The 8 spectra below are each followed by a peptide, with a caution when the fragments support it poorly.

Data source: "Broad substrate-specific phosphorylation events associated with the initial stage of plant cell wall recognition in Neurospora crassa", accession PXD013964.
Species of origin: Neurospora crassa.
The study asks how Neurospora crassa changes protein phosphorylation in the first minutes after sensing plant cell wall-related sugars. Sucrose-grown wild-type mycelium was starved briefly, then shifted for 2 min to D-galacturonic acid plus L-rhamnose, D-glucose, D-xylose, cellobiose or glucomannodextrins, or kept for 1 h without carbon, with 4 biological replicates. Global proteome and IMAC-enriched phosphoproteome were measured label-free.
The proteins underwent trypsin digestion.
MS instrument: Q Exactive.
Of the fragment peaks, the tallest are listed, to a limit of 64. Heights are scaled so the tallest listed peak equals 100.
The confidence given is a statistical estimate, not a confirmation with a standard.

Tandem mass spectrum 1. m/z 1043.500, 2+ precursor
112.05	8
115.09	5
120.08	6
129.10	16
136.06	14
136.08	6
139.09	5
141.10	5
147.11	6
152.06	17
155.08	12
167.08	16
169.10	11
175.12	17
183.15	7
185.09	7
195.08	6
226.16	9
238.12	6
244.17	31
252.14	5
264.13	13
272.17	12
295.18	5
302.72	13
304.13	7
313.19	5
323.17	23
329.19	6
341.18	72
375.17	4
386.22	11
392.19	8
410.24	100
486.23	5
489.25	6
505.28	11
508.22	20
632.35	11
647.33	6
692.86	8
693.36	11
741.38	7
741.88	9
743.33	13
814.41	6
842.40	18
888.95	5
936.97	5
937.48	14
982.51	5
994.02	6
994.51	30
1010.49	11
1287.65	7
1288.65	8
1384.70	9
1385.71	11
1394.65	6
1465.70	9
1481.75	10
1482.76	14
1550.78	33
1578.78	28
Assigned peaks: 129.10 [y1-H2O], 147.11 [y1], 226.16 [y2-H2O], 244.17 [y2], 313.19 [y3-H3PO4], 329.19 [a3], 410.24 [y4-H3PO4], 486.23 [b4], 508.22 [y4], 743.33 [b6], 814.41 [a7], 842.40 [b7], 994.51 [parent-H3PO4^2], 1010.49 [b9], 1394.65 [b13], 1465.70 [b14], 1550.78 [a15], 1578.78 [b15]
Proposed peptide: RAEEQEVPAPASEAIPS[+79.9663]PK (0.99)

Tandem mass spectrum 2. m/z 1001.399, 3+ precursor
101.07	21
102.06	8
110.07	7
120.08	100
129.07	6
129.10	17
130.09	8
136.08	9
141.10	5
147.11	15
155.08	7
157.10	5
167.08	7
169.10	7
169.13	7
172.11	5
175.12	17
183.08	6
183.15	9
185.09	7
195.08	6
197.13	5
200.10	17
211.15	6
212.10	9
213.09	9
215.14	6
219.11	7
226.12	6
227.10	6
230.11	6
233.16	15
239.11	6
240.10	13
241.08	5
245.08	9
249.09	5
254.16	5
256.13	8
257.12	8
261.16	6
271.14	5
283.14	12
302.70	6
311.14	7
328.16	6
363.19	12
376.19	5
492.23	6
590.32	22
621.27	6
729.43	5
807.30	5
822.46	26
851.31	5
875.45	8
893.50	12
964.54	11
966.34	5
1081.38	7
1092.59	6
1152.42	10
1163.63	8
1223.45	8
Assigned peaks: 101.07 [Q immonium], 102.06 [E immonium], 120.08 [F immonium], 129.10 [y1-H2O], 130.09 [y1-NH3], 136.08 [Y immonium], 147.11 [y1], 271.14 [QAA internal], 311.14 [y5^2], 328.16 [AQQ internal], 363.19 [y3], 492.23 [y4], 621.27 [y5], 851.31 [y7], 966.34 [y8], 1081.38 [y9], 1152.42 [y10], 1223.45 [y11]
Proposed peptide: YPS[+79.9663]AENLESSFFAQQAADDDDEESEK (0.30) or YPSAENLES[+79.9663]SFFAQQAADDDDEESEK (0.30) or YPSAENLESS[+79.9663]FFAQQAADDDDEESEK (0.25)
These differ only in where the modification sits.

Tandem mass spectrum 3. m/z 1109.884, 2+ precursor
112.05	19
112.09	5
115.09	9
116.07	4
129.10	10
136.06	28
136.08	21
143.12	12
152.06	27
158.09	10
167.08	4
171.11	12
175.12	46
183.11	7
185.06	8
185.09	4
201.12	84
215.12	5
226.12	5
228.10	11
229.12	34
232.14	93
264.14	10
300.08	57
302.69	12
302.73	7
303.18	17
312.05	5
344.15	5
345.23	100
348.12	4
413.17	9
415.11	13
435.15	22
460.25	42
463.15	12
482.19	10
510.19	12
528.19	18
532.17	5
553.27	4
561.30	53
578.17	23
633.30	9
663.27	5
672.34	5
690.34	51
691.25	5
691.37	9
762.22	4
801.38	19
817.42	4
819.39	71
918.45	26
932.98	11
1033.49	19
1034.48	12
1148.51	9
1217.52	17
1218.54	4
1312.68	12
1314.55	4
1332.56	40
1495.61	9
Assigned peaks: 112.09 [R-NH3 immonium], 136.08 [Y immonium], 143.12 [IG-CO internal], 158.09 [y1-NH3], 171.11 [IG internal], 175.12 [y1], 201.12 [a2], 215.12 [y2-NH3], 229.12 [b2], 232.14 [y2], 344.15 [b3], 345.23 [y3], 413.17 [b4-H3PO4], 460.25 [y4], 528.19 [b5-H3PO4], 561.30 [y5], 672.34 [y6-H2O], 690.34 [y6], 801.38 [y7-H2O], 819.39 [y7], 918.45 [y8], 1148.51 [y10], 1217.52 [y11-H3PO4], 1332.56 [y12-H3PO4]
Proposed peptide: DLDS[+79.9663]DYDS[+79.9663]DDVEETDIGR (0.98)

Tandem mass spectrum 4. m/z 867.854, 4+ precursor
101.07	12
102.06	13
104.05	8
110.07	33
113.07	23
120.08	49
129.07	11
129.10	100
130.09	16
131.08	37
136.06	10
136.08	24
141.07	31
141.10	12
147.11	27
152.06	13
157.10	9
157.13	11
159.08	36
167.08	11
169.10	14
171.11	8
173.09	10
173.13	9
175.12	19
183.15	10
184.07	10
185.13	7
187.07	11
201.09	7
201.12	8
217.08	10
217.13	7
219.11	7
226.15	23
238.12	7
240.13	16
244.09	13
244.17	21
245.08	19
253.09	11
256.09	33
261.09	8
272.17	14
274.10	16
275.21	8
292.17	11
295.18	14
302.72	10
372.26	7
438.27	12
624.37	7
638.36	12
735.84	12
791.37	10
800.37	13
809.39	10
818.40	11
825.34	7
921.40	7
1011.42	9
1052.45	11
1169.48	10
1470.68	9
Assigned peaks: 102.06 [E immonium], 104.05 [M immonium], 110.07 [H immonium], 120.08 [F immonium], 129.10 [y1-H2O], 130.09 [y1-NH3], 131.08 [a2], 136.08 [Y immonium], 141.07 [b2-H2O], 147.11 [y1], 159.08 [b2], 244.09 [GAD internal], 256.09 [b3-H2O], 274.10 [b3], 275.21 [y2], 438.27 [y3], 735.84 [y12-H3PO4^2], 800.37 [y13-H3PO4^2], 1169.48 [b11], 1470.68 [y12-H3PO4]
Proposed peptide: GTDASNLHDEEVGADEMEFS[+79.9663]DDEKEAEYKK (0.90)

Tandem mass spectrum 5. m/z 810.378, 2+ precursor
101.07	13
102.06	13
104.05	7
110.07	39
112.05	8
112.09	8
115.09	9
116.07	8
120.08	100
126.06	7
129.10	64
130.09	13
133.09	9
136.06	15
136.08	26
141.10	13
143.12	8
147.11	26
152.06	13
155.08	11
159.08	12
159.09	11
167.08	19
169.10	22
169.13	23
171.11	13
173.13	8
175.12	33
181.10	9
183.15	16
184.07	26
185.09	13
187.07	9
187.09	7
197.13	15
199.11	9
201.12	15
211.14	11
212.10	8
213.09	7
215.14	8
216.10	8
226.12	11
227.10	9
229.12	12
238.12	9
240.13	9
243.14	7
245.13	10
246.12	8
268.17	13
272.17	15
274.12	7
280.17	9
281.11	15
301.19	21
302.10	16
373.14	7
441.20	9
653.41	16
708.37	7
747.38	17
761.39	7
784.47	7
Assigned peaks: 101.07 [Q immonium], 102.06 [E immonium], 104.05 [M immonium], 129.10 [y1-H2O], 130.09 [y1-NH3], 147.11 [y1], 159.08 [a2], 187.07 [b2], 302.10 [b3], 373.14 [b4], 761.39 [y7]
Proposed peptide: DADAMLEIIDQGNSK (0.90)

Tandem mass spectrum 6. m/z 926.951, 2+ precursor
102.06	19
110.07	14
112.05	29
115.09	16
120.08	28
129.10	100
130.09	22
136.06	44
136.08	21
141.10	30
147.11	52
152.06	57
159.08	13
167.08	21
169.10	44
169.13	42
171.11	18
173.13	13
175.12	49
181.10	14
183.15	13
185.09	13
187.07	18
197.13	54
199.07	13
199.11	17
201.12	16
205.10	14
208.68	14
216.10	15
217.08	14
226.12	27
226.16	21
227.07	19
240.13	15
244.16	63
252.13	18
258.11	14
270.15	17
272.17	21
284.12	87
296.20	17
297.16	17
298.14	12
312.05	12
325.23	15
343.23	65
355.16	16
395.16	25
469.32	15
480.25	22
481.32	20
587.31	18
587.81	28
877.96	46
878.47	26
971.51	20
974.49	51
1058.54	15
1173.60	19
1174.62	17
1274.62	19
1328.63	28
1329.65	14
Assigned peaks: 102.06 [E immonium], 129.10 [y1-H2O], 130.09 [y1-NH3], 147.11 [y1], 296.20 [b3-NH3], 325.23 [y3-H2O], 343.23 [y3], 481.32 [b5-H3PO4], 877.96 [parent-H3PO4^2], 971.51 [y9], 1058.54 [y10], 1274.62 [y12]
Proposed peptide: KALS[+79.9663]VSESPAEETTPVK (0.85) or none of these (0.15)

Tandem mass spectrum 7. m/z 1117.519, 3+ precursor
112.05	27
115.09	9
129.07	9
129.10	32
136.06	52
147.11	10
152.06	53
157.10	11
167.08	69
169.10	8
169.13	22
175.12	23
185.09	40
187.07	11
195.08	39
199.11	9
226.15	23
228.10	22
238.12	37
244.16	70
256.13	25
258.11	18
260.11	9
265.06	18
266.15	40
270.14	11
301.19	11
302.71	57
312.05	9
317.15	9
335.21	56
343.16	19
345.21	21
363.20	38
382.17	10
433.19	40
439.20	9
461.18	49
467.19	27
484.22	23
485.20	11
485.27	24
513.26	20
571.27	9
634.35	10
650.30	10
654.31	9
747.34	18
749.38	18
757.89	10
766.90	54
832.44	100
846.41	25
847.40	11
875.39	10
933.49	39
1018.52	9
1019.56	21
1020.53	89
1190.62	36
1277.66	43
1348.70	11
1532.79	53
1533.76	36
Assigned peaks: 129.10 [y1-H2O], 147.11 [y1], 226.15 [y2-H2O], 238.12 [PSA-H2O internal], 244.16 [y2], 256.13 [PSA internal], 258.11 [AGE internal], 270.14 [b3-H2O], 317.15 [SSAA internal], 343.16 [PSAS internal], 345.21 [y3], 461.18 [PS[+79.9663]PV internal], 484.22 [PNGSGA internal], 513.26 [PSASGL internal], 634.35 [y6], 747.34 [b8], 757.89 [y16-H2O^2], 766.90 [y16^2], 832.44 [y8], 847.40 [a9], 875.39 [b9], 933.49 [y9], 1020.53 [y10], 1190.62 [y12], 1277.66 [y13], 1348.70 [y14], 1532.79 [y16]
Proposed peptide: LSSAAGEMQPNGSGAPS[+79.9663]PVPSASGLSTPTSTTTPK (0.75) or LSSAAGEMQPNGS[+79.9663]GAPSPVPSASGLSTPTSTTTPK (0.15)
These differ only in where the modification sits.

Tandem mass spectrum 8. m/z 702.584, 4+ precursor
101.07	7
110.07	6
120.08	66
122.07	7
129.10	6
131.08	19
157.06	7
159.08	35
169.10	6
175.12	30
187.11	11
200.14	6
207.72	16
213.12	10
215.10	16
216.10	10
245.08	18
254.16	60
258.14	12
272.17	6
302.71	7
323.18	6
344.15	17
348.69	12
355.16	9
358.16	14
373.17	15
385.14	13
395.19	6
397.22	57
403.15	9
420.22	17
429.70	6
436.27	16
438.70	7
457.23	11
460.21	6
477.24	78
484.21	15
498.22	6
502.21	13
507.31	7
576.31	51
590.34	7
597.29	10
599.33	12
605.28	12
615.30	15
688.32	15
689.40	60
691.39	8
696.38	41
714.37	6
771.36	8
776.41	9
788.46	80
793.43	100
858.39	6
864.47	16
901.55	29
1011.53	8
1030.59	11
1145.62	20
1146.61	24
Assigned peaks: 101.07 [Q immonium], 110.07 [H immonium], 120.08 [F immonium], 175.12 [y1], 254.16 [b2], 323.18 [b3-H3PO4], 348.69 [y6^2], 395.19 [b7-H2O^2], 397.22 [y7^2], 403.15 [b3-H2O], 436.27 [b4-H3PO4], 438.70 [b8-H2O^2], 507.31 [b5-H3PO4], 599.33 [y5], 605.28 [b5], 688.32 [b6-H2O], 696.38 [y6], 776.41 [y7-NH3], 793.43 [y7], 864.47 [y8], 1011.53 [y9]
Proposed peptide: RPS[+79.9663]IATTSSSQNLDNGSFAPPSSIHR (0.90)